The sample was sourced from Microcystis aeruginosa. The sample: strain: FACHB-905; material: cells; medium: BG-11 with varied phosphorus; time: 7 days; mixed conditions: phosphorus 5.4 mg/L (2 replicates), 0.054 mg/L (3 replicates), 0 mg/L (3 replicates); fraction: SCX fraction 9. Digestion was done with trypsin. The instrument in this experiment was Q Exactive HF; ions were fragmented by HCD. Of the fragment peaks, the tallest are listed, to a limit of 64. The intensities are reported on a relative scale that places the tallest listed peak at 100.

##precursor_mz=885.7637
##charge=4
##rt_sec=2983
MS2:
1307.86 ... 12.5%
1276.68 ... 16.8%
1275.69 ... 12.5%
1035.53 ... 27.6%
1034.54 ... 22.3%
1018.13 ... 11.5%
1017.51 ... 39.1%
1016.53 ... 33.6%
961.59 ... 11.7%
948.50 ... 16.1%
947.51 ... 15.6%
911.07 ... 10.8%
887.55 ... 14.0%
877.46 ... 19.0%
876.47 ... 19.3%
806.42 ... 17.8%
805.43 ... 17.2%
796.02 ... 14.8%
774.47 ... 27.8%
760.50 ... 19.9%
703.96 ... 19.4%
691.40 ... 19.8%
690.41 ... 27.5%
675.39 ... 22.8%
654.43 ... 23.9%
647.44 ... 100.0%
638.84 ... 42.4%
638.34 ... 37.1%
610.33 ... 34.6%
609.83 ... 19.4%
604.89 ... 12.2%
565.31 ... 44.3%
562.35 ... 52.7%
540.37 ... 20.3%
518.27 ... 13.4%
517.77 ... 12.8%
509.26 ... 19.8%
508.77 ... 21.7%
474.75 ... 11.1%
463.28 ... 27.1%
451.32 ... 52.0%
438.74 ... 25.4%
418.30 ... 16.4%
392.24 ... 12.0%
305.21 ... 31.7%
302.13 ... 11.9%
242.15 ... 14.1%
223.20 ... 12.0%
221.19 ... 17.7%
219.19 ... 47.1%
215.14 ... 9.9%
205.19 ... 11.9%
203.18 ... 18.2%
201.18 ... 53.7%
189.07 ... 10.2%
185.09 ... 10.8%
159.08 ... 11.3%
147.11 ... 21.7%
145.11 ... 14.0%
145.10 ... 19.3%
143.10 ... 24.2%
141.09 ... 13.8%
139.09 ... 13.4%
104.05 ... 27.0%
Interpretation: [iTRAQ8plex]-SAVQN[Deamidated]AASIAGMVLTTEALVVEK[iTRAQ8plex]PVK[iTRAQ8plex], moderate; else [iTRAQ8plex]-SAVQ[Deamidated]NAASIAGMVLTTEALVVEK[iTRAQ8plex]PVK[iTRAQ8plex], very low
Localization is not certain.
Organism: Microcystis aeruginosa | Observed mass: 3539.026 Da
Fragment matches, taking the likeliest candidate:
451.32: y1
647.44: y3
540.37: y4++
604.89: y5++
1307.86: y6
654.43: y6++
703.96: y7++
760.50: y8++
796.02: y9++
911.07: y11++
961.59: y12++
1018.13: y13++
392.24: b1
463.28: b2
562.35: b3
690.41: b4
805.43: b5
876.47: b6
947.51: b7
1034.54: b8
1275.69: b11
1016.53: b8-H2O
1017.51: b8-NH3
159.08: int. AS
189.07: int. GM
215.14: int. LT
242.15: int. IAG
302.13: int. TEA
104.05: M immonium
305.21: cleaved tag